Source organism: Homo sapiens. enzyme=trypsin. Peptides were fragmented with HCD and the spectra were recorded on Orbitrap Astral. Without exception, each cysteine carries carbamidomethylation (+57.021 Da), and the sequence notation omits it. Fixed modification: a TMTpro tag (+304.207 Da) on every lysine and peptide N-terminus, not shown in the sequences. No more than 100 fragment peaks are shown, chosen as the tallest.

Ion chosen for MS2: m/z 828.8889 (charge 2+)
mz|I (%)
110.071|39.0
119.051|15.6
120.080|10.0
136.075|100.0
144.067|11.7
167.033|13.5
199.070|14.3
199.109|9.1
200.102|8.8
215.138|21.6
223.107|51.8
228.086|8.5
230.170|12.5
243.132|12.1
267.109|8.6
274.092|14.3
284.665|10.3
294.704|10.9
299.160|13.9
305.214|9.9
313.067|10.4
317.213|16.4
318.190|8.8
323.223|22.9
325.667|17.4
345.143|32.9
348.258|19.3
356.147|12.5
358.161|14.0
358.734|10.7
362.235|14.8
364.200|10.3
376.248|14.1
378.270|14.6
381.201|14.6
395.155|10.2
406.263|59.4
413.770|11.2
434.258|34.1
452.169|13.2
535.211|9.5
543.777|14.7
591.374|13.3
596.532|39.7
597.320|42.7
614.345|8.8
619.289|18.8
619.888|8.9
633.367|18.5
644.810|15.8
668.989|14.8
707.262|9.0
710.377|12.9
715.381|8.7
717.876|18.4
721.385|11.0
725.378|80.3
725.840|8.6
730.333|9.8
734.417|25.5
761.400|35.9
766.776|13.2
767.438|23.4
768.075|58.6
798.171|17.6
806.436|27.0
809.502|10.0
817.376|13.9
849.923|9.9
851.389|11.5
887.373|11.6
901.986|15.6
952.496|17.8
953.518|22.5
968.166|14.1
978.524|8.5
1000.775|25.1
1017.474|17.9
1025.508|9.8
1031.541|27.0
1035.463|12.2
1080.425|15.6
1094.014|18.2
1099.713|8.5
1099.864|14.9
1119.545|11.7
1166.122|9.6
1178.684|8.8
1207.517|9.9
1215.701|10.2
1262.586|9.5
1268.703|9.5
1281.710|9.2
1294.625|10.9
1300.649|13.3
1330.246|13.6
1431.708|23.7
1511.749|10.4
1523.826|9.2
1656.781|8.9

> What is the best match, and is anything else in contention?
* EYQLNDSASYY (0.98)

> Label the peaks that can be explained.
136.075 is imm Y, 305.214 is tag ion, 345.143 is y2, 406.263 is a1, 434.258 is b1, 597.320 is b2, 725.378 is b3, 952.496 is b5, 1294.625 is b9-H2O

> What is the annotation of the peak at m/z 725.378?
What appears at m/z 725.378 is b3, namely the first 3 residues (EYQ), charge 1+.

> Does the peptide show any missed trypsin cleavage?
There are none.

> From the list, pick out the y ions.
y2.

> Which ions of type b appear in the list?
b1, b2, b3 and b5.